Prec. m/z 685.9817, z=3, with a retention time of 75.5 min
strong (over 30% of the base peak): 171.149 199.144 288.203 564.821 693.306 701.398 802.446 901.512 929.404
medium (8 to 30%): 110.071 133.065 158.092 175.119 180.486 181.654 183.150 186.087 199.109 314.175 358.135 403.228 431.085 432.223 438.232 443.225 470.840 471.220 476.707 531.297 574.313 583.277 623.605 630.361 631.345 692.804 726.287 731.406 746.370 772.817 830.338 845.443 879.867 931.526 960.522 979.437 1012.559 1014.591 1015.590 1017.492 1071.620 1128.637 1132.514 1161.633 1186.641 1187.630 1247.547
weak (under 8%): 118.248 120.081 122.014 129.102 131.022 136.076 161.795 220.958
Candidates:
1. VVVVDC(+57.02)HDN(+0.98)GDVDLDDLR (near certain, 99%)
Formula: C84H134N24O34S | Calculated monoisotopic mass: 2054.9215 Da | Precursor error: +0.9 ppm | Matched intensity: 43% | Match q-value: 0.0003 | From protein: Probable glycine dehydrogenase (decarboxylating) (gcvP, P9WN53) | Position in protein: 603-620
Peak identities: {"110.071": "H immonium", "158.092": "y1-NH3", "171.149": "a2", "175.119": "y1", "199.144": "b2", "288.203": "y2", "314.175": "VVD internal", "403.228": "y3", "631.345": "y5", "692.804": "y12^2", "746.370": "y6", "772.817": "y13^2", "830.338": "y14^2", "845.443": "y7", "879.867": "y15^2", "929.404": "y16^2", "1017.492": "y9", "1132.514": "y10", "1247.547": "y11"}

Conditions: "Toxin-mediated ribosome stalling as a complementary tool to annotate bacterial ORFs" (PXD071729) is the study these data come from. Source species: Mycobacterium tuberculosis H37Rv. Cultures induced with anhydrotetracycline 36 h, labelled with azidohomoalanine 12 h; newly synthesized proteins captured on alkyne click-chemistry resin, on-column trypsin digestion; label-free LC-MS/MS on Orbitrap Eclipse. Peptides were generated by digestion with trypsin. Recorded on Orbitrap Eclipse.